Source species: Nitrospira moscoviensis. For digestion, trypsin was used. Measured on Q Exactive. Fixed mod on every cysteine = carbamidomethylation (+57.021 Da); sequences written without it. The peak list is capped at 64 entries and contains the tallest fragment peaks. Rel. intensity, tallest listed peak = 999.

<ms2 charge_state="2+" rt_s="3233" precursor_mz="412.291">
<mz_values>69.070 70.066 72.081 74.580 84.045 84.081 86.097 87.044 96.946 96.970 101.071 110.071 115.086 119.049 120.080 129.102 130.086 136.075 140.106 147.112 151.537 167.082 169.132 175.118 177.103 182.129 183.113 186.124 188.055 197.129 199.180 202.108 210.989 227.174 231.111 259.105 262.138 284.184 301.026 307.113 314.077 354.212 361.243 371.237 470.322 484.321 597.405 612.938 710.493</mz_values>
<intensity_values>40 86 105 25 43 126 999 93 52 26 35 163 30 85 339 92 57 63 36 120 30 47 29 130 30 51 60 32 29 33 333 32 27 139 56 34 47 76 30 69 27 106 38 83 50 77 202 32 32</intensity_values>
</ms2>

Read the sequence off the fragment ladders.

Neutral precursor mass: 822.567 Da, from m/z 412.291 at charge 2+.

y ions read from the C-terminal end; the starting point is water plus a proton (19.018):
y1 175.118: +156.100 = R
y3 371.237: +196.119 = a gap that fits P + V (order open)
y4 484.321: +113.084 = L/I
y5 597.405: +113.084 = L/I
y6 710.493: +113.088 = L/I
How far from the last y ion to MH+? 113.08 = L/I

These singly charged ions give only part of the sequence: LLLL[196.119]R. L is written for L/I.

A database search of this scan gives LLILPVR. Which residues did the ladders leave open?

- PV: calculated 196.121, observed 196.119
Whole peptide: calculated 822.569 Da, measured 822.567.

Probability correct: 99%
What each peak is:
* 86.097 = immonium L/I
* 199.180 = a2
* 597.405 = y5
* 227.174 = b2
* 175.118 = y1
* 354.212 = y3-17
* 72.081 = immonium V
* 70.066 = immonium P
* 371.237 = y3
* 484.321 = y4
* 197.129 = PV internal
* 710.493 = y6
* 169.132 = PV-28 internal